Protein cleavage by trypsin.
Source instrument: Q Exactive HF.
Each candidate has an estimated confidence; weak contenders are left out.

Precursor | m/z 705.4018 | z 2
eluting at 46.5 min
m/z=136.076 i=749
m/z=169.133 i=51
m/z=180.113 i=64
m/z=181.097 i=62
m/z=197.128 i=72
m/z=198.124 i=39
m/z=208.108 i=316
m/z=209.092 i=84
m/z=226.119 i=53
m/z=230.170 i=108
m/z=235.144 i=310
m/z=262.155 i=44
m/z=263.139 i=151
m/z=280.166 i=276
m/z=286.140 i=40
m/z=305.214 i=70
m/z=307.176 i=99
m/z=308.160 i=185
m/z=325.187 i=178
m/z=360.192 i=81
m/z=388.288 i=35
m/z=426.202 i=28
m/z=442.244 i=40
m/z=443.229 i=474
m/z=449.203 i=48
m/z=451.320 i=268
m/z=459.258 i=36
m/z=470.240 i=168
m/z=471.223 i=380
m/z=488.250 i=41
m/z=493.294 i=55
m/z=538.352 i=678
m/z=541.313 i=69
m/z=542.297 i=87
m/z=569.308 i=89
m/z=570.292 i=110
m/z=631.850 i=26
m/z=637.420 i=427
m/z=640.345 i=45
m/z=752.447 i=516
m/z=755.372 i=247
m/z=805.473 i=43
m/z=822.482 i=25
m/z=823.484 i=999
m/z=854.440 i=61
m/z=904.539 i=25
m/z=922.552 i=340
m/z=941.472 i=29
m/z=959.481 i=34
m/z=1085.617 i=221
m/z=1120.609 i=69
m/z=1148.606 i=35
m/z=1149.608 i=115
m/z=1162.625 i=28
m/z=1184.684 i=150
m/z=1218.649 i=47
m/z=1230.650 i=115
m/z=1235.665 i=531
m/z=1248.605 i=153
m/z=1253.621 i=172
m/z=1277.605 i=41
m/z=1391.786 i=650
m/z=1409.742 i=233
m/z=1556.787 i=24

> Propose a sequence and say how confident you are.
QPVYVADVSK[+304.2071], 99%

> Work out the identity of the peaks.
451.320 -> y1, 538.352 -> y2, 637.420 -> y3, 752.447 -> y4, 823.484 -> y5, 922.552 -> y6, 1085.617 -> y7, 1184.684 -> y8, 226.119 -> b2, 325.187 -> b3, 488.250 -> b4, 959.481 -> b9, 805.473 -> y5-H2O, 904.539 -> y6-H2O, 208.108 -> b2-H2O, 209.092 -> b2-NH3, 307.176 -> b3-H2O, 308.160 -> b3-NH3, 470.240 -> b4-H2O, 471.223 -> b4-NH3, 569.308 -> b5-H2O, 570.292 -> b5-NH3, 640.345 -> b6-H2O, 755.372 -> b7-H2O, 854.440 -> b8-H2O, 941.472 -> b9-H2O, 198.124 -> a2, 169.133 -> internal PV-CO, 197.128 -> internal PV, 235.144 -> internal VY-CO, 263.139 -> internal VY, 286.140 -> internal VAD, 360.192 -> internal PVY, 449.203 -> internal YVAD, 459.258 -> internal PVYV, 136.076 -> imm(Y), 305.214 -> intact tag

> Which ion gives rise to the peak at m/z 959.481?
The peak at m/z 959.481 comes from b9, that is, the first 9 residues (QPVYVADVS), charge 1+.

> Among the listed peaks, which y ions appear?
y1, y2, y3, y4, y5, y6, y7 and y8.

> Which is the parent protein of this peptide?
NADH dehydrogenase [ubiquinone] 1 alpha subcomplex subunit 9, mitochondrial (Ndufa9, Q5BK63), residues 238 to 247.